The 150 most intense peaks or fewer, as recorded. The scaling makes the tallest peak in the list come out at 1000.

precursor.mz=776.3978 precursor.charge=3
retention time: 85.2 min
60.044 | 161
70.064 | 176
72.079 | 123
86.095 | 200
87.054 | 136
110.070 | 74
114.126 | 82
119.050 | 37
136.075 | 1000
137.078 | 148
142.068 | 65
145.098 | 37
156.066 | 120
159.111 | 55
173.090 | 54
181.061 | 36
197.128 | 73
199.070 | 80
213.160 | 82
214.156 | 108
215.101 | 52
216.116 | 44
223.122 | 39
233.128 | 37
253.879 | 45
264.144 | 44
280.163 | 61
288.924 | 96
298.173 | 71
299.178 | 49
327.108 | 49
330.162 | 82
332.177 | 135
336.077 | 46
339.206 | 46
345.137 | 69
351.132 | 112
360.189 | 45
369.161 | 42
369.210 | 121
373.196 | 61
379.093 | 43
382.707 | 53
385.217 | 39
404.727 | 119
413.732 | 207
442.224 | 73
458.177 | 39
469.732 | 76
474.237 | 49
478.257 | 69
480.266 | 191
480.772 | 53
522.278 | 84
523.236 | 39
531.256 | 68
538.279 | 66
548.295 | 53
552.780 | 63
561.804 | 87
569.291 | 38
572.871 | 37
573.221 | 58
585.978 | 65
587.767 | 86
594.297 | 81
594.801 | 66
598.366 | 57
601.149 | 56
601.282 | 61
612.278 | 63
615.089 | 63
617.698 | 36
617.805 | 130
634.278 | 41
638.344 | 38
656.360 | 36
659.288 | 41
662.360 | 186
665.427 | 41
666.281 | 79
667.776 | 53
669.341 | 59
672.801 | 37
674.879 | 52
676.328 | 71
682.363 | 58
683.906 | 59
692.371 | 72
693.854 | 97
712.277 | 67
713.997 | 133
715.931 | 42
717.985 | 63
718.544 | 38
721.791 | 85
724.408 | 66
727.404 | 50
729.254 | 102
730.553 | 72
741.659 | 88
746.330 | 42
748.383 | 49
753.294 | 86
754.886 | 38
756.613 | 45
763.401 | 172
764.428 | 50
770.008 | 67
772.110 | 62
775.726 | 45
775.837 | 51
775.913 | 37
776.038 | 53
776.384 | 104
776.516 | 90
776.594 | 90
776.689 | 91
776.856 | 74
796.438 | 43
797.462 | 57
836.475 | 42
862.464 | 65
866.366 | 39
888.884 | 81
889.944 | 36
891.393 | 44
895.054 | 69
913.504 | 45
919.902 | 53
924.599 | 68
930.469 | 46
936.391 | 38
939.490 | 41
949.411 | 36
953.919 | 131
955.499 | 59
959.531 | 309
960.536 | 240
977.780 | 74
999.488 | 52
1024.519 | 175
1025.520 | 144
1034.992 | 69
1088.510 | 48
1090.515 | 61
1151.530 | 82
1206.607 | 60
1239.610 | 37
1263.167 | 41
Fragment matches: y6 = 662.360; y7 +T = 763.401; y8 +V = 862.464; y9 +P = 959.531; y9^2+ = 480.266; y10^2+ +Y = 561.804; b6 = 656.360; b7 +A = 727.404; b9 +VE = 955.499; y4-NH3 = 385.217; y7-H2O^2+ = 373.196; y19-NH3^2+ = 1034.992; b5-NH3 = 538.279; b6-H2O = 638.344; b10-H2O = 1024.519; a2 = 214.156; internal-PVT-H2O = 280.163; internal-PVT = 298.173; internal-YPV = 360.189; imm. S = 60.044; imm. P = 70.064; imm. V = 72.079; imm. L/I = 86.095; imm. Y = 136.075; imm. Y isotope = 137.078; y9^2+ isotope = 480.772; y9 isotope = 960.536; b10-H2O isotope = 1025.520
Likeliest peptide: QLIAETAVESYYPVTPYAGVR
Assignment confidence: high
PTMs: none
Chemical formula: C107H163N25O33
Calculated mass: 2326.1845 Da
Error: -5.6 ppm
Explained intensity: 34%
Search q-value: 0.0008
Precursor neutral mass: 2326.172 Da
Order not shown by the fragments: Q1-T6, V8-E9, S10-Y11, P16-R21

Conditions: Source species: Haloferax mediterranei ATCC 33500. Membrane pellet solubilised with Triton X-100, enriched by DEAE-Sepharose then Q-Sepharose; TCA precipitation, reduction, alkylation, trypsin in-solution digestion, C18 desalting; Agilent 1290 LC with AdvanceBio peptide mapping column, 6550 QTOF, positive ESI, Auto MS/MS top 20. Conditions of this sample: strain: R-4 (ATCC 33500); material: membrane fraction (detergent micelles); genotype: wild type; treatment: anaerobic with 50 mM nitrate (denitrifying); time: 6 days anaerobic incubation; medium: 20% salt water with 0.5% yeast extract; extract: Triton X-100 solubilised membrane proteins; method: reversed-phase peptide LC, positive ESI QTOF, Auto MS/MS. The digesting enzyme was trypsin. The fragmentation method was CID.